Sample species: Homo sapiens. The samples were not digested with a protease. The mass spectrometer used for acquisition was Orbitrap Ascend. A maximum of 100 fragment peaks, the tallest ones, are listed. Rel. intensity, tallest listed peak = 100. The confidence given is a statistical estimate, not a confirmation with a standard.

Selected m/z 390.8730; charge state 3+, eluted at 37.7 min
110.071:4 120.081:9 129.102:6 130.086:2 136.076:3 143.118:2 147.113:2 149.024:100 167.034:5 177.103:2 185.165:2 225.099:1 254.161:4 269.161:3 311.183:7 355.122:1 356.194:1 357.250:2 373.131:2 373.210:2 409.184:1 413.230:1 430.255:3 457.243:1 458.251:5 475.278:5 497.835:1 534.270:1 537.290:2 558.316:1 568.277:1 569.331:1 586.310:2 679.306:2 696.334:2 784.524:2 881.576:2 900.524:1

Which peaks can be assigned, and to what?
269.16: y2+ | 356.19: y3+ | 457.24: y4+ | 254.16: b2+ | 311.18: b3+ | 458.25: b4+ | 586.31: b5+ | 568.28: y5-NH3+ | 696.33: y6-NH3+ | 430.26: a4+ | 558.32: a5+ | 110.07: imm H | 120.08: imm F

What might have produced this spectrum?
RPGFQQTSHL
Reliability: 99%

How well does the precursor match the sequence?
A theoretical m/z of 390.8720 puts the error at +2.6 ppm.

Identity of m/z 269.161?
mz=269.161; ion=y2+; description=the last 2 residues (HL), charge 1+